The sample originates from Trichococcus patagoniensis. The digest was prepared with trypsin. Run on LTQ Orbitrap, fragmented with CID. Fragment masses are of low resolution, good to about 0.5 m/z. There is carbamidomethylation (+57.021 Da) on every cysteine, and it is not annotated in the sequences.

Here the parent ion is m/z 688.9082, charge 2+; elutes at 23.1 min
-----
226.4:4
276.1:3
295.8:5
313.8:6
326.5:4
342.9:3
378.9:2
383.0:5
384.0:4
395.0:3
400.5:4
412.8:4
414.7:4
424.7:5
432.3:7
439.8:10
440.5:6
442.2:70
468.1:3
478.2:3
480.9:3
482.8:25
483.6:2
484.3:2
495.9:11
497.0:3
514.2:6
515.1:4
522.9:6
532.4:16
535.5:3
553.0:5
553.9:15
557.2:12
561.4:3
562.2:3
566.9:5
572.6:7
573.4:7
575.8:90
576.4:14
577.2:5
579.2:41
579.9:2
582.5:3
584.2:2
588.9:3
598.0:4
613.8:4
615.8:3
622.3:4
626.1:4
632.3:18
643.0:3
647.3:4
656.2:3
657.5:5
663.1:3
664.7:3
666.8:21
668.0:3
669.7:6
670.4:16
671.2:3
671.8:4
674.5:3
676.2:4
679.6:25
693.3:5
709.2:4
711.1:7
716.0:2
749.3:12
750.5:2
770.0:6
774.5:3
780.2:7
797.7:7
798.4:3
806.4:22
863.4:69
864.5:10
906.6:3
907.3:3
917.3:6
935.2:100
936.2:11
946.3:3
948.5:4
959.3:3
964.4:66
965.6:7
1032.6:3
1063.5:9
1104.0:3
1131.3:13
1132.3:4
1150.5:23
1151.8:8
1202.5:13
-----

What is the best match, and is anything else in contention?
IISVTGGGIHPVAR
Match confidence: high, 99%

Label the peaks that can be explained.
y12^2 = 575.8, y4 = 442.2, y9 = 863.4, y10 = 964.4, y5 = 579.2, prec-H2O^2 = 679.6, y10^2 = 482.8, y12 = 1150.5, y8 = 806.4, y13^2 = 632.3, y11^2 = 532.4, b13 = 1202.5, y7 = 749.3, y9 iso1 = 864.5, y11 = 1063.5, b5 = 514.2, b9 = 798.4, b11 = 1032.6, y7 iso1 = 750.5

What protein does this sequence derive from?
PTS system glucitol/sorbitol-specific IIC component (C8U37_11140, A0A2T5IJE8), residues 32 to 45.

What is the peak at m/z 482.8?
That's y10^2 at m/z 482.8, in other words the last 10 residues (TGGGIHPVAR), charge 2+.